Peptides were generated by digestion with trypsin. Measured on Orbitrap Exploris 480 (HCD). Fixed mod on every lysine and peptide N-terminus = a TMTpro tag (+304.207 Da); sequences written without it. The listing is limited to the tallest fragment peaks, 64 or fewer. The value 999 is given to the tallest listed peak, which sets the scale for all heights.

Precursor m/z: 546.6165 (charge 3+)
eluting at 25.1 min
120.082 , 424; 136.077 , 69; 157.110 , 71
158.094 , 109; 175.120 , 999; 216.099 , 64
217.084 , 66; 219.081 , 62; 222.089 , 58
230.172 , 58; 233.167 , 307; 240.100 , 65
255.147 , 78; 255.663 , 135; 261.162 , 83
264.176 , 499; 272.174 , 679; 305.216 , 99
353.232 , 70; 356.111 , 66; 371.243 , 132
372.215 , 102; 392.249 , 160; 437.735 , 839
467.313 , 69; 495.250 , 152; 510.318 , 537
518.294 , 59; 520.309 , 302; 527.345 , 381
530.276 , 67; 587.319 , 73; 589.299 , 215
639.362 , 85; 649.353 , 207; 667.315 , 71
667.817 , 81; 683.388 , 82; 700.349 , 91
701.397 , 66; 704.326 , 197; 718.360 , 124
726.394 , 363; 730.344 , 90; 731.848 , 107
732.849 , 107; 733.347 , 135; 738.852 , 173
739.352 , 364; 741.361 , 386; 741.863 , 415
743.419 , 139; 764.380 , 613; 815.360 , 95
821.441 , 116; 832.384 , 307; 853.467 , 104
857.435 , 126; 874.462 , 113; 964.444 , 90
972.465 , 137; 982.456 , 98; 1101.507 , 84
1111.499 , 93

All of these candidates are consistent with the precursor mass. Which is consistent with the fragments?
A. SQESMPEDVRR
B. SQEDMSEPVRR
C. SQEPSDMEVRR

B fits best. Ion types: b and y; matched: 5 for A, 14 for B and 5 for C.

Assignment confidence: secure
Fragment ions: 175.120: y(1) | 437.735: y(7)²⁺ | 764.380: b(4) | 510.318: y(4)-NH3 | 264.176: y(4)²⁺ | 527.345: y(4) | 726.394: y(6)-NH3 | 520.309: b(2) | 649.353: b(3) | 392.249: b(1) | 495.250: y(8)²⁺ | 743.419: y(6) | 972.465: y(8)-NH3 | 255.663: y(4)-NH3²⁺ | 857.435: y(7)-NH3 | 874.462: y(7) | 158.094: y(1)-NH3 | 372.215: y(6)²⁺ | 305.216: whole tag | 982.456: b(6) | 1111.499: b(7) | 964.444: b(6)-H2O | 639.362: y(5)-NH3 | 1101.507: y(9)-NH3 | 157.110: y(1)-H2O | 353.232: int. PVR | 217.084: int. SE | 219.081: int. MS